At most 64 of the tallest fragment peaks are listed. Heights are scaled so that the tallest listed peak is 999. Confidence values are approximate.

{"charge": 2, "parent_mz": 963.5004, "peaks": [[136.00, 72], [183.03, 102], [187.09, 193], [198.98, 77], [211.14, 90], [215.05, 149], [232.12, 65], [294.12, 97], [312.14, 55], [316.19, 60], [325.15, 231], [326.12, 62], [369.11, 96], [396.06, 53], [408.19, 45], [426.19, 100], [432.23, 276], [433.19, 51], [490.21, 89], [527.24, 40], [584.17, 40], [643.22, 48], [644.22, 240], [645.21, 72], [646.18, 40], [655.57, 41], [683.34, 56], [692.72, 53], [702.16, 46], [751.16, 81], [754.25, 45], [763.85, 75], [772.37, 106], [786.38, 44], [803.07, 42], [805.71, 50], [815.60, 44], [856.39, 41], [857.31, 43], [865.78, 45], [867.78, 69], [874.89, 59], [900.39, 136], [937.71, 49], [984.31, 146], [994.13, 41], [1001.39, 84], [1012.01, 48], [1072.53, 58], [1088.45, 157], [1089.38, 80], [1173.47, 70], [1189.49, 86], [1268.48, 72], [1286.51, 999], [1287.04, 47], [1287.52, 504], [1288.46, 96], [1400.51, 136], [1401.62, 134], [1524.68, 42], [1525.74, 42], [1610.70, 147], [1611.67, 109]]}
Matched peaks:
- 1286.51: y12
- 432.23: y4
- 644.22: y6
- 187.09: a2
- 1088.45: y10
- 215.05: b2
- 1610.70: y15
- 984.31: y9-NH3
- 900.39: y8
- 1400.51: y13
- 1401.62: y13 13C
- 1611.67: y15 13C
- 772.37: y7
- 1189.49: y11
- 1001.39: y9
- 1089.38: y10 13C
- 645.21: y6 13C
- 1268.48: y12-H2O
- 232.12: y2
- 316.19: b3
- 433.19: y4 13C
- 754.25: y7-H2O
- 856.39: y16++
Call: TITPLNPTSTQQPDSLGR
ID confidence: very high, 99%
Theoretical neutral mass: 1924.9854 Da | Cleavages seen: 12 of 17 | From protein: Tryptophan synthase beta chain (trpB, Q118P8) | Order not fixed by the main ion series: T1-I2, P4-L5, P13-D14, S15-L16, G17-R18

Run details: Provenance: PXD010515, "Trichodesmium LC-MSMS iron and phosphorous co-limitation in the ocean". The sample analysed here came from Trichodesmium erythraeum IMS101. Sample details: strain: IMS101. Digestion was done with trypsin. What were the spectra measured on? Orbitrap Fusion. Fragment m/z values are accurate only to about 0.5.